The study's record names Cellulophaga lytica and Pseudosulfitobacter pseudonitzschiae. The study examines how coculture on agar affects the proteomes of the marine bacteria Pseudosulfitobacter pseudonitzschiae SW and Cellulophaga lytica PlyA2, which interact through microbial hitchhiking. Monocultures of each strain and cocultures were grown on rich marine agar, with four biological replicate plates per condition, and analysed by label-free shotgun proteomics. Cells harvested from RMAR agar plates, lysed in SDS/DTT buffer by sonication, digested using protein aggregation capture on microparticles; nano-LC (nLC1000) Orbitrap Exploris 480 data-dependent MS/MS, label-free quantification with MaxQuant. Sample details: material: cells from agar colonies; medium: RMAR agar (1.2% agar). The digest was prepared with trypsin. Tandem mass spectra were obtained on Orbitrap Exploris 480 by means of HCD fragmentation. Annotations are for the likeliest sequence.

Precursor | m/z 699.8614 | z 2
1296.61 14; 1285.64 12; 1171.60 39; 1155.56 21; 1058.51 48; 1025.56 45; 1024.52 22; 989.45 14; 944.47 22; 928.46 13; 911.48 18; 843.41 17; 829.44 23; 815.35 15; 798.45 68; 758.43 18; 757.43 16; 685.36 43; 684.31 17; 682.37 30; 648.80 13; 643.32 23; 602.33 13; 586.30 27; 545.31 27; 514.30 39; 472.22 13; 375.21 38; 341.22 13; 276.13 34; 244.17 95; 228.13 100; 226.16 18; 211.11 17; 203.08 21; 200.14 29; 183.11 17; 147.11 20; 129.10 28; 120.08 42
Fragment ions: [(147.11, "y1"), (244.17, "y2"), (375.21, "y3"), (545.31, "y5"), (682.37, "y6"), (829.44, "y7"), (944.47, "y8"), (1058.51, "y9"), (1171.60, "y10"), (586.30, "y10^2"), (1285.64, "y11"), (643.32, "y11^2"), (228.13, "b2"), (341.22, "b3"), (1024.52, "b9"), (1155.56, "b10"), (129.10, "y1-H2O"), (226.16, "y2-H2O"), (211.11, "b2-NH3"), (200.14, "a2"), (120.08, "immonium F")]
Leading candidate: INLNDFHGIMPK [probable]
Mods: none
Formula: C63H99N17O17S
Bond coverage: 10 of 11
Observed mass: 1397.708 Da
Peptide ends: one end was not made by the enzyme